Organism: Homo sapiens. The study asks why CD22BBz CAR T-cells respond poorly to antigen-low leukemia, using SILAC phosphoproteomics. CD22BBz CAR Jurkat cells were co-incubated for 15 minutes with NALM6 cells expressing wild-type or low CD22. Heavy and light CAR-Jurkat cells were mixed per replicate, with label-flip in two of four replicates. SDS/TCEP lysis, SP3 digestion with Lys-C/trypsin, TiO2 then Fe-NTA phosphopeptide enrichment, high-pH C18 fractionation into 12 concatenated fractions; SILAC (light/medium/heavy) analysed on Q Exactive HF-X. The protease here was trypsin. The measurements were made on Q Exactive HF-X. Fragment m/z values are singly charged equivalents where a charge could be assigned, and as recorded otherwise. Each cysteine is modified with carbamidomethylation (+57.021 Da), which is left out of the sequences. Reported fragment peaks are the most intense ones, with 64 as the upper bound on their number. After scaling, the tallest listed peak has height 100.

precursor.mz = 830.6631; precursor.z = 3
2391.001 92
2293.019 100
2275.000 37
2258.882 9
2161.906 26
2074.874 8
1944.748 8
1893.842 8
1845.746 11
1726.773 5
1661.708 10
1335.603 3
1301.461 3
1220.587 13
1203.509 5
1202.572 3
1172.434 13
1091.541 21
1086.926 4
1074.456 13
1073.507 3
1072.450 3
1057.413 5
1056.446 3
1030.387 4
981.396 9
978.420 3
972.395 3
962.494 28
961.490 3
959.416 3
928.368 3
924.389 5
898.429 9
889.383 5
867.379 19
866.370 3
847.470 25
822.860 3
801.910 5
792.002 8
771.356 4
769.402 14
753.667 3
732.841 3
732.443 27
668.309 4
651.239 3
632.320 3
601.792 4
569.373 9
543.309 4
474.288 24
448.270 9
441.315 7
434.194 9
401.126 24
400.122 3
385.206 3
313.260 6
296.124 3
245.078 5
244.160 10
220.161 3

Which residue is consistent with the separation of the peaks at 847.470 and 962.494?
Gap 115.024: aspartate (D), residue mass 115.027.

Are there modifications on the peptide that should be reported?
Reportable modification: yes; a SILAC label on K1, phosphorylation on S5, phosphorylation on S8, a SILAC label on K18 and a heavy SILAC label on R19.

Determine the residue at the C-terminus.
Arginine, i.e. R.

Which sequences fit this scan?
K[+4.0251]SLDS[+79.9663]DES[+79.9663]EDEEDDYQQK[+4.0251]R[+6.0201] 99%

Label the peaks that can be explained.
b2 = 220.161, y2 = 313.260, y3 = 441.315, b4 = 448.270, y4 = 569.373, y9-H2O++ = 601.792, b6-H3PO4 = 632.320, b11-H3PO4++ = 651.239, y10++ = 668.309, y5 = 732.443, y11++ = 732.841, y6 = 847.470, y14-H3PO4++ = 889.383, b8-H3PO4 = 928.368, y7 = 962.494, y16-H3PO4++ = 1030.387, b9-H3PO4 = 1057.413, y8-H2O = 1073.507, y17-H3PO4++ = 1086.926, y8 = 1091.541, b10-H3PO4 = 1172.434, y9-H2O = 1202.572, y9 = 1220.587, b11-H3PO4 = 1301.461, y10 = 1335.603, y15-H3PO4 = 1944.748

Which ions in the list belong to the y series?
y2, y3, y4, y5, y6, y7, y8, y9, y10 and y11.